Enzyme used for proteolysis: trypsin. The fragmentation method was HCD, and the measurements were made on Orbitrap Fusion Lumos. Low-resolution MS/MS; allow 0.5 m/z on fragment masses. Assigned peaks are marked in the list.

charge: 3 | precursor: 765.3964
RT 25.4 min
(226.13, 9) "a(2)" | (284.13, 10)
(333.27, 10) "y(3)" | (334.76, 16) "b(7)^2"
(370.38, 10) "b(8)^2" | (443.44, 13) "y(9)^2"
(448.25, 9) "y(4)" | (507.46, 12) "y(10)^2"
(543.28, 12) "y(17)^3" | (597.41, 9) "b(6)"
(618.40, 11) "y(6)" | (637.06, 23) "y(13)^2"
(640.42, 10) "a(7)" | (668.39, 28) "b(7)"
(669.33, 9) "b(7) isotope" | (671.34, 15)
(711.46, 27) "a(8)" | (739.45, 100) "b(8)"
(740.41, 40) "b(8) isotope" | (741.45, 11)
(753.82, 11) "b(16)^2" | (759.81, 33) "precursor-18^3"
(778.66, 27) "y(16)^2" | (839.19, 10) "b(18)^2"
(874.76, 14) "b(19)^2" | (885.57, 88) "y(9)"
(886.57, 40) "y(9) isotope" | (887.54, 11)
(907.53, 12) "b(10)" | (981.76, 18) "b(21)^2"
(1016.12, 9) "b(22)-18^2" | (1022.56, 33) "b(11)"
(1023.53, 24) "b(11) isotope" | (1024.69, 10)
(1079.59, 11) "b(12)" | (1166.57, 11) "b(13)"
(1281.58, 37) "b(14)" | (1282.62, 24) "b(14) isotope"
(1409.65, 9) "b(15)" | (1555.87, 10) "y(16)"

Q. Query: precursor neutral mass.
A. 2293.167 Da = 3 × (m/z − 1.00728).

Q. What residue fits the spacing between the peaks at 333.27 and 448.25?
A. Subtraction gives 114.98, which matches the residue mass of aspartate (D) (115.03).

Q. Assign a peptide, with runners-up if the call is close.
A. RPAGTNAAPADGSDKPAVAVDSVK (near certain)

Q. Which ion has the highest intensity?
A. mz=739.45; ion=b(8); description=the first 8 residues (RPAGTNAA), charge 1+